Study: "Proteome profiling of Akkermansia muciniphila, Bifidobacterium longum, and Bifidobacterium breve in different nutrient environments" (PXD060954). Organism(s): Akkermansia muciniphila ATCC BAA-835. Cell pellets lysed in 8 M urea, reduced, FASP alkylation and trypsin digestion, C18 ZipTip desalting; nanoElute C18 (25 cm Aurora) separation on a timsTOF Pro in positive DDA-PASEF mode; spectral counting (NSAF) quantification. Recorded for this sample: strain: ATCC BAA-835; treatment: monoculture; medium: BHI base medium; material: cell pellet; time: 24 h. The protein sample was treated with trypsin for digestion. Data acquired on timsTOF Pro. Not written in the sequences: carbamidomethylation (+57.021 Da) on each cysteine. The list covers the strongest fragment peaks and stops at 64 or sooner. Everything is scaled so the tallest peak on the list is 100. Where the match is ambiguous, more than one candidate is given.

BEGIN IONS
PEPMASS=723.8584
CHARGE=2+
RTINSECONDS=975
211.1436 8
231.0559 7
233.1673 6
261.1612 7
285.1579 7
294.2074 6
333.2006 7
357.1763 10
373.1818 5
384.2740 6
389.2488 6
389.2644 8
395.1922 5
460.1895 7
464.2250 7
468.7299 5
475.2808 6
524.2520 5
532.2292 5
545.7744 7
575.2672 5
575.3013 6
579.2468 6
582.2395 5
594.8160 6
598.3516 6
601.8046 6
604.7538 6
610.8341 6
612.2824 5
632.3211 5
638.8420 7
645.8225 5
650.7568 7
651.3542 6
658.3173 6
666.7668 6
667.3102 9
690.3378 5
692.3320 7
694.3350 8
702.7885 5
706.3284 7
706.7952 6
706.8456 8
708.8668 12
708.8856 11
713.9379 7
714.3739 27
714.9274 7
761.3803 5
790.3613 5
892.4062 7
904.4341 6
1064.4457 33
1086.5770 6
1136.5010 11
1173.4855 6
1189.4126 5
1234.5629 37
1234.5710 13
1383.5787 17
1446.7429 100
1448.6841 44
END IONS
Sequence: LVVAGDAELDMGEK
Estimated confidence: confident
Other possibilities: none
Elemental formula: C61H103N15O23S; Precursor mass error: -3.4 ppm; Share of listed intensity explained: 17%; Bonds covered: 7 of 13
Annotation: 464.2250 is y4, 579.2468 is y5, 658.3173 is y13-18(2+), 667.3102 is y13(2+), 692.3320 is y6, 892.4062 is y8, 1064.4457 is y10, 1234.5629 is y12